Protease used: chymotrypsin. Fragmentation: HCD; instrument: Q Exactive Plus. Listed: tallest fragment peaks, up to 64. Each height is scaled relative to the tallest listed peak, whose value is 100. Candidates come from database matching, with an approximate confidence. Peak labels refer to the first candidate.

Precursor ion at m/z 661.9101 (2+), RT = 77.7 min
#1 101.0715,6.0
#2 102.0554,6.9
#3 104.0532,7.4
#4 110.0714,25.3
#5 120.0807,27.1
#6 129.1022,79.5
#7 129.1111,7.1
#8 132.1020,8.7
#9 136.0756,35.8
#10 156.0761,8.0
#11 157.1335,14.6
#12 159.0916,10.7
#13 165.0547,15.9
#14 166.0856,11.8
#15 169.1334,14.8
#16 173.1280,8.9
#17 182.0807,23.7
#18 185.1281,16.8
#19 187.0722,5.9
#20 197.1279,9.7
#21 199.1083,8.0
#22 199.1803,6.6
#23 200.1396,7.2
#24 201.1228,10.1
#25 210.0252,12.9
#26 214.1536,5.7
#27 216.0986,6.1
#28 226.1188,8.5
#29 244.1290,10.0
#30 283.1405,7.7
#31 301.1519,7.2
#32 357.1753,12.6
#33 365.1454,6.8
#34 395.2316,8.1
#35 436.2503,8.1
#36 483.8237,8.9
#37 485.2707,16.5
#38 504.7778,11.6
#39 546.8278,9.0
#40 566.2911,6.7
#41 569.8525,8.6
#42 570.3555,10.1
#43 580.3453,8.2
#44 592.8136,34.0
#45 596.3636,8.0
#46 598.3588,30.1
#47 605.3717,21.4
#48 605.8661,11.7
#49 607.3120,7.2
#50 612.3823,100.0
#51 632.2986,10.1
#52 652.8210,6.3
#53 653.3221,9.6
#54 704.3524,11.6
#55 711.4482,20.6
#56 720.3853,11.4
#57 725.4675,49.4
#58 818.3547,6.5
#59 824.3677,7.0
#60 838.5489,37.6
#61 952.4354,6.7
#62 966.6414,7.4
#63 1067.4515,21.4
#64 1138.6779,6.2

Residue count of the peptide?
12 residues.

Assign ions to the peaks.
{"y1 +L": 132.1020, "y5": 612.3823, "y6 +L": 725.4675, "y7 +L": 838.5489, "y8 +K": 966.6414, "y8^2": 483.8237, "y10 +GD": 1138.6779, "y10^2": 569.8525, "y11^2 +A": 605.3717, "b2 +LA": 185.1281, "b4 +GD": 357.1753, "b5 +K": 485.2707, "b6 +L": 598.3588, "b7 +L": 711.4482, "b10^2 +PQR": 546.8278, "b11^2 +V": 596.3636, "b6-18": 580.3453, "a2": 157.1335, "a3": 214.1536, "int PQ": 226.1188, "int DK": 244.1290, "int GDK": 301.1519, "Q immonium": 101.0715, "y10^2 iso1": 570.3555}

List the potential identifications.
1. LAGDKLLPQRVL	very high

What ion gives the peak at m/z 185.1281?
m/z 185.1281 is assigned as b2, that is, the first 2 residues (LA), charge 1+.

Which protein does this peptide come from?
Moesin (MSN, P26038), residues 147 to 158.

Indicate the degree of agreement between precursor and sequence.
From the calculated m/z, 661.9114, an error of -1.9 ppm follows.

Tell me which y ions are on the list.
y1, y5, y6, y7, y8, y10 and y11.